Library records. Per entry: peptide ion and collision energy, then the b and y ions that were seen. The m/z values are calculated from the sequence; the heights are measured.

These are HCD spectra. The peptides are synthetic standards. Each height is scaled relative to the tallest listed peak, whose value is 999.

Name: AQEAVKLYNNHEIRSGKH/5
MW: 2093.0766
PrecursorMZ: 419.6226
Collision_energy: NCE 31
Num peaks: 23
156.077 999 y(1)
200.103 109 b(2)
321.842 65 y(8)³⁺
329.146 43 b(3)
349.209 130 y(6)²⁺
359.856 22 y(9)³⁺
413.730 109 y(7)²⁺
428.225 22 y(4)
452.225 87 y(11)³⁺
482.260 739 y(8)²⁺
489.920 87 y(12)³⁺
532.618 152 y(13)³⁺
539.281 87 y(9)²⁺
565.641 43 y(14)³⁺
584.326 22 y(5)
589.320 43 y(15)³⁺
596.302 109 y(10)²⁺
632.334 22 y(16)³⁺
677.834 130 y(11)²⁺
697.410 43 y(6)
734.376 87 y(12)²⁺
798.424 43 y(13)²⁺
826.453 43 y(7)

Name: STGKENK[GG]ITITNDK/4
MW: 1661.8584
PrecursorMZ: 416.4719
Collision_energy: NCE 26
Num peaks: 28
147.113 60 y(1)
189.087 190 b(2)
239.119 50 y(4)²⁺
262.140 120 y(2)
295.661 30 y(5)²⁺
346.185 30 y(6)²⁺
349.533 10 y(8)³⁺
358.524 20 b(9)³⁺
374.203 10 b(4)
376.183 220 y(3)
430.217 80 b(7)²⁺
473.260 60 y(11)³⁺
477.230 999 y(4)
486.759 50 b(8)²⁺
492.267 40 y(12)³⁺
523.796 30 y(8)²⁺
525.949 40 y(13)³⁺
537.283 80 b(9)²⁺
590.314 360 y(5)
593.825 20 b(10)²⁺
617.289 30 b(6)
691.362 559 y(6)
701.370 10 b(12)²⁺
709.386 10 y(11)²⁺
737.897 10 y(12)²⁺
804.446 50 y(7)
859.427 20 b(7)
972.511 20 b(8)

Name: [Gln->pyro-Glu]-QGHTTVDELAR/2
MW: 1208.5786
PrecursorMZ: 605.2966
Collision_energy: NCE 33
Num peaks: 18
175.119 250 y(1)
246.156 110 y(2)
306.120 899 b(3)
359.240 180 y(3)
407.167 480 b(4)
488.283 490 y(4)
508.215 140 b(5)
521.270 140 y(9)²⁺
549.781 10 y(10)²⁺
603.310 549 y(5)
607.283 50 b(6)
702.378 599 y(6)
722.310 90 b(7)
803.426 999 y(7)
851.353 100 b(8)
904.473 789 y(8)
964.437 30 b(9)
1035.474 10 b(10)

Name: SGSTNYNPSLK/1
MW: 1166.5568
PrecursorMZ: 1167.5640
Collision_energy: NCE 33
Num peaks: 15
147.113 30 y(1)
232.093 20 b(3)
260.197 80 y(2)
347.229 70 y(3)
444.282 999 y(4)
447.183 50 b(5)
558.325 290 y(5)
610.247 160 b(6)
721.388 110 y(6)
724.290 70 b(7)
835.431 50 y(7)
908.374 30 b(9)
936.479 30 y(8)
1021.458 20 b(10)
1023.511 20 y(9)